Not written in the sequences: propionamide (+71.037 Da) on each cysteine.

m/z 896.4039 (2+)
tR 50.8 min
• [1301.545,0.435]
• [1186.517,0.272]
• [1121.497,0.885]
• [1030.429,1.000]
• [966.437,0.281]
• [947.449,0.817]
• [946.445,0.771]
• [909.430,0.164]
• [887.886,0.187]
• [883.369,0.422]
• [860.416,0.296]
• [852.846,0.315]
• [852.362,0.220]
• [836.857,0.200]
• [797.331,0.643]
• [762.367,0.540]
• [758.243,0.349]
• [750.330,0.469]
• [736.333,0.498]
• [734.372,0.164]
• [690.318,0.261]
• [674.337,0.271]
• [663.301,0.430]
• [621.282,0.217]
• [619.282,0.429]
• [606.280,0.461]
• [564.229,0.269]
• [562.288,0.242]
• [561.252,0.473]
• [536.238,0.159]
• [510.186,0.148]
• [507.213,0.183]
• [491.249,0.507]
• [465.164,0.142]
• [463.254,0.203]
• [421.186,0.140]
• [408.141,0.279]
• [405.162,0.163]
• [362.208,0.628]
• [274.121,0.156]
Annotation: 562.288 -> y6 | 736.333 -> y7 +C | 883.369 -> y8 +M[Oxidation] | 1030.429 -> y9 +F | 1186.517 -> y11 +GV | 797.331 -> y14(2+) +YEN[Deamidated] | 362.208 -> b3 +VVY | 491.249 -> b4 +E | 606.280 -> b5 +N[Deamidated] | 663.301 -> b6 +G | 762.367 -> b7 +V | 909.430 -> b8 +F | 1301.545 -> b11 +M[Oxidation]CA | 966.437 -> y9-64 | 507.213 -> y9-17(2+) | 463.254 -> a4 | 734.372 -> a7 | 887.886 -> precursor-17(2+) | 408.141 -> YEN[Deamidated] internal | 465.164 -> YEN[Deamidated]G internal
Sequence: VVYEN[Deamidated]GVFM[Oxidation]CAEGTGK
Confidence in the match: 99%
Modifications: deamidation on N5 and oxidation on M9 | Molecular formula: C77H118N18O27S2 | Matched intensity: 52% | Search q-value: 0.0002 | Organism: Homo sapiens | Measured neutral mass: 1790.793 Da

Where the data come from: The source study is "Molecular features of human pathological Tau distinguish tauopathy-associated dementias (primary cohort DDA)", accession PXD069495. The analysed material came from Homo sapiens. The sample: material: cerebral cortex; clinical group: chronic traumatic encephalopathy; extract: sarkosyl-insoluble fraction. Enzymatic digestion was performed using trypsin. These spectra were measured on timsTOF Pro.